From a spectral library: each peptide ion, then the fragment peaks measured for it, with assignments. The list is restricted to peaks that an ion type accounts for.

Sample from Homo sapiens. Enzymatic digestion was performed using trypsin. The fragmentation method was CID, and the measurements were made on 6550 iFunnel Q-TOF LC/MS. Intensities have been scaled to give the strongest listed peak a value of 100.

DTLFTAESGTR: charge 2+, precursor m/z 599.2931
74.059/47% [immonium T];
84.043/43% [immonium E-H2O];
86.097/80% [immonium L/I];
120.079/36% [immonium F];
217.078/37% [b2+];
312.157/44% [b3-H2O+];
330.163/66% [b3+];
420.213/41% [y4+];
434.715/33% [y8++];
477.229/29% [b4+];
549.260/28% [y5+];
590.789/38% [precursor-NH3++];
721.349/56% [y7+];
868.413/100% [y8+]
Reliability: almost certain

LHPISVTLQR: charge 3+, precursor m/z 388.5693
70.065/16% [immonium P];
72.080/100% [immonium V];
74.061/20% [immonium T];
86.096/48% [immonium L/I];
110.070/11% [immonium H];
175.119/15% [y1+];
200.122/9% [y3-NH3++];
208.632/10% [y3++];
251.147/33% [b2+];
259.155/21% [y4++];
299.688/8% [y5-H2O++];
303.178/41% [y2+];
374.725/12% [b7++];
382.566/11% [precursor-H2O+++];
416.260/36% [y3+];
448.267/12% [y8-H2O++];
517.306/32% [y4+];
530.308/23% [b5-H2O+];
548.314/14% [b5+];
629.373/7% [b6-H2O+];
647.385/16% [b6+];
748.422/6% [b7+]
Reliability: almost certain